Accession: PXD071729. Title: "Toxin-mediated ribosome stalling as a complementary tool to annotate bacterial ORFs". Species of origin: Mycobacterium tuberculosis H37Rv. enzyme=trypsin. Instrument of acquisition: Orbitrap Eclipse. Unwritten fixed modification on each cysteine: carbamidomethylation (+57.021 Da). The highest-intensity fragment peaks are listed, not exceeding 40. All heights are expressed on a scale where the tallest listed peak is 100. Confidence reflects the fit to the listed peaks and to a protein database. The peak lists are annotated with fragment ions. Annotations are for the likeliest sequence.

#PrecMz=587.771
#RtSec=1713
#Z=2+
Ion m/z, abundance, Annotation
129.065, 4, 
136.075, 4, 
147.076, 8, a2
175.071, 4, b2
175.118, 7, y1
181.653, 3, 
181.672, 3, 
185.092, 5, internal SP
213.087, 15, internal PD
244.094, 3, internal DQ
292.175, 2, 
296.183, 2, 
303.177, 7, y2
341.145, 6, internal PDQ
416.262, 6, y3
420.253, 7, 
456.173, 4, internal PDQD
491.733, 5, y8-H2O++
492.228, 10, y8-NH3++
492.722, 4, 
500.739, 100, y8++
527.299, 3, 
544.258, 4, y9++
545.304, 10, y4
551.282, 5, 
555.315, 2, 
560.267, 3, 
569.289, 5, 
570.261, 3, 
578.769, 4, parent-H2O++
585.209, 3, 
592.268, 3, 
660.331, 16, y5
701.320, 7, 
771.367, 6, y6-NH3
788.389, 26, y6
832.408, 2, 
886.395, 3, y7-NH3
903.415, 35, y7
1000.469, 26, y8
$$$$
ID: SSPDQDEIQR
Posterior probability: 0.99
Monoisotopic mass: 1173.5262 Da
Matched intensity: 82%
Cleavages seen: 9 of 9
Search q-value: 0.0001
Species: Mycobacterium tuberculosis
Precursor neutral mass: 1173.527 Da